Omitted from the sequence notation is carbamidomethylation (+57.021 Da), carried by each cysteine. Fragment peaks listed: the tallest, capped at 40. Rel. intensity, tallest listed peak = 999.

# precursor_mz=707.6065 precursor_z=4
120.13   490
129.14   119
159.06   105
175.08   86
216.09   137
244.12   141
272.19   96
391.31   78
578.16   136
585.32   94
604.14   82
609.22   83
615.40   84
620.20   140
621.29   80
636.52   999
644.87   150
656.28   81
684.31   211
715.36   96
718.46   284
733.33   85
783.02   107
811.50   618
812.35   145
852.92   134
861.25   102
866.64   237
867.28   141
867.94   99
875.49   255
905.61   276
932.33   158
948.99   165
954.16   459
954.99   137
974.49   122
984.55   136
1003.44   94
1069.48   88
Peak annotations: 175.08 is y1 | 272.19 is y2 | 1069.48 is y9 | 615.40 is y10 2+ | 974.49 is y16 2+ | 585.32 is b5 | 684.31 is b6 | 391.31 is b7 2+ | 852.92 is y14 2+ or b22 3+ | 159.06 is imm(W)
Peptide candidates: {"TRVPMVPVGWSEMQCPQTTIKEPR": "90%"}
Molecular formula: C122H199N35O36S3 | Calculated monoisotopic mass: 2826.3979 Da | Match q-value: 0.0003 | Protein: Csl4 (Csl4, Q9VKJ4) | Location: 166-189 | Species: Drosophila melanogaster | Observed mass: 2826.397 Da | Order not shown by the fragments: T1-M5, G9-Q14, P16-E22

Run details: The study's record names Drosophila melanogaster and Homo sapiens. Sample conditions: strain: S2. enzyme=trypsin. Mass spectrometer used: Orbitrap Fusion. Low-resolution MS/MS; allow 0.5 m/z on fragment masses.